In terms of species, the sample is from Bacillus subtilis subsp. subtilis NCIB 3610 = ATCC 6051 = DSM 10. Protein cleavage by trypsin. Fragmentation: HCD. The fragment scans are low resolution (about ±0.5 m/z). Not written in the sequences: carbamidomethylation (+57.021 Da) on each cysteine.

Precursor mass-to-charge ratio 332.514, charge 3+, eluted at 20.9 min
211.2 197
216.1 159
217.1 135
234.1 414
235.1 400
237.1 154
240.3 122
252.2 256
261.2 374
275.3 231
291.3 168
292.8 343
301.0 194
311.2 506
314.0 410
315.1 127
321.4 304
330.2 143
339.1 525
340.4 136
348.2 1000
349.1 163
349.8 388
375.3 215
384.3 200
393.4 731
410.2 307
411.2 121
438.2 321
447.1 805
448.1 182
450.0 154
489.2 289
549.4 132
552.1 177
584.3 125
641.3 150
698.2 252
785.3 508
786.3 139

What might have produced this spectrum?
  PISGGHVGGSK | 0.99

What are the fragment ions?
- 348.2: y(4)
- 447.1: y(5)
- 393.4: y(9)^2
- 785.3: y(9)
- 234.1: y(2)
- 349.8: y(8)^2
- 292.8: y(6)^2
- 321.4: y(7)^2
- 698.2: y(8)
- 275.3: b(6)^2
- 384.3: y(9)-18^2
- 211.2: b(2)
- 448.1: y(5) M+1
- 291.3: y(3)
- 216.1: y(2)-18
- 450.0: y(10)^2
- 641.3: y(7)
- 786.3: y(9) M+1
- 549.4: b(6)
- 584.3: y(6)

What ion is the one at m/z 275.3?
The peak at m/z 275.3 is the ion b(6)^2, which here means the first 6 residues (PISGGH), charge 2+.